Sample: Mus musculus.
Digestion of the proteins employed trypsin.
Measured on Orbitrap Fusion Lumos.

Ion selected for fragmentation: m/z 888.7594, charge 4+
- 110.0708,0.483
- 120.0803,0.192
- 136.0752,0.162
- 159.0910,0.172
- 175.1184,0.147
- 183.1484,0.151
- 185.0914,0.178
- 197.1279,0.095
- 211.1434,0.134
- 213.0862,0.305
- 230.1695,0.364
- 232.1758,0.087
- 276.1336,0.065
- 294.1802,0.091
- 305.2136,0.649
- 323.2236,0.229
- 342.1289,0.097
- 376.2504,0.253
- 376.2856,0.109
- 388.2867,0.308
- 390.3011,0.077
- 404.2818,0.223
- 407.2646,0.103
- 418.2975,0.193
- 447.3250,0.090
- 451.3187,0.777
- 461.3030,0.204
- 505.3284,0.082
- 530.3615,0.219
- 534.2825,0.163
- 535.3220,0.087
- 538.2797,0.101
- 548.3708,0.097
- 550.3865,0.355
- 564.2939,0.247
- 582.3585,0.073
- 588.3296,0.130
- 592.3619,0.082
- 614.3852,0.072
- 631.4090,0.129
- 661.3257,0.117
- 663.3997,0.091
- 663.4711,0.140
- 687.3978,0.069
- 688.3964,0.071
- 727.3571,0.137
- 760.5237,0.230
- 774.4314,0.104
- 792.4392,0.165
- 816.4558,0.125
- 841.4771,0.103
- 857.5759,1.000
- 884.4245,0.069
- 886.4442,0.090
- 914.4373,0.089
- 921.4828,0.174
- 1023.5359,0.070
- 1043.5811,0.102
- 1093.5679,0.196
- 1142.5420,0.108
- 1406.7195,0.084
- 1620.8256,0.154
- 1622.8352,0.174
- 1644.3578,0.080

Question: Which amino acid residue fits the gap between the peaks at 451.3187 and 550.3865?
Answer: gap=99.0678; residue=valine (V); residue mass=99.0684

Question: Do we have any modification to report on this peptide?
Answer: Yes, the peptide carries a TMTpro tag on the N-terminus, a TMTpro tag on K13 and a TMTpro tag on K25.

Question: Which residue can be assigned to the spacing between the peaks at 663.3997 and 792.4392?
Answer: With a residue mass of 129.0426, glutamate (E) matches the gap of 129.0395.

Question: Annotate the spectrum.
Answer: 451.3187 (y1); 550.3865 (y2); 663.4711 (y3); 760.5237 (y4); 857.5759 (y5); 418.2975 (b1); 505.3284 (b2); 592.3619 (b3); 663.3997 (b4); 792.4392 (b5); 921.4828 (b6); 1093.5679 (b8); 774.4314 (b5-H2O); 390.3011 (a1); 294.1802 (internal VPP); 407.2646 (internal VPPL); 631.4090 (internal TPK[TMTpro]); 120.0803 (imm. F); 305.2136 (tag ion)

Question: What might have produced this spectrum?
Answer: [TMTpro]-LSSAEETAFQTPK[TMTpro]PSQTPSVPPLVK[TMTpro] (confidence 99%)

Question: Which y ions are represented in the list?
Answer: y1, y2, y3, y4 and y5.

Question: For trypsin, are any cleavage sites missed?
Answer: No site was missed.

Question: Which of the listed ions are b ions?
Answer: b1, b2, b3, b4, b5, b6 and b8.